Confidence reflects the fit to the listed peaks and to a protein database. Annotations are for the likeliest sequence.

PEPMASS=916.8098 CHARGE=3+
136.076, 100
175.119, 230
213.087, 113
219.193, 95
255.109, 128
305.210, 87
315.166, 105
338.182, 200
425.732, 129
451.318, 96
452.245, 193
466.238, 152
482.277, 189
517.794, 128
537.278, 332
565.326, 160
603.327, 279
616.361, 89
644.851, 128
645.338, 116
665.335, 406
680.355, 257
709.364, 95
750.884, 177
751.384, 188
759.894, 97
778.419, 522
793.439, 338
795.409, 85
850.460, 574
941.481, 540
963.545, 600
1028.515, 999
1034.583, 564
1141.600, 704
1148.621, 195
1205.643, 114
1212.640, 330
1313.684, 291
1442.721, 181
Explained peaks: 175.12: y1; 338.18: y2; 466.24: y3; 537.28: y4; 665.34: y5; 778.42: y6; 941.48: y7; 1028.52: y8; 1141.60: y9; 1212.64: y10; 1313.68: y11; 1442.72: y12; 452.25: b1; 565.33: b2; 680.36: b3; 793.44: b4; 850.46: b5; 963.55: b6; 1034.58: b7; 1148.62: b8; 1205.64: b9; 616.36: b3-CH4SO; 136.08: imm(Y); 305.21: whole tag
Peptide matches: {"(+304.21)-M(+15.99)IDIGLANGTETALSYLQAQYR": "99%"}
Modified residues: an iTRAQ 8-plex tag on the N-terminus and oxidation on M1
Elemental formula: C113[13C]7H194N31[15N]O39S
Monoisotopic mass: 2747.4107 Da
Backbone bonds with an ion: 21 of 21
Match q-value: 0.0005
Protein: AAA+ ATPase domain-containing protein (PTTT1_LOCUS12821, A0A8J9SS73)
Position in protein: 565-586
Observed mass: 2747.408 Da

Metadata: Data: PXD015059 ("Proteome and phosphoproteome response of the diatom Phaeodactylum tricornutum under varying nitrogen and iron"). The sample material stems from Phaeodactylum tricornutum. Recorded for this sample: material: cells. Proteolysis: trypsin. The spectra were recorded on LTQ Orbitrap Velos.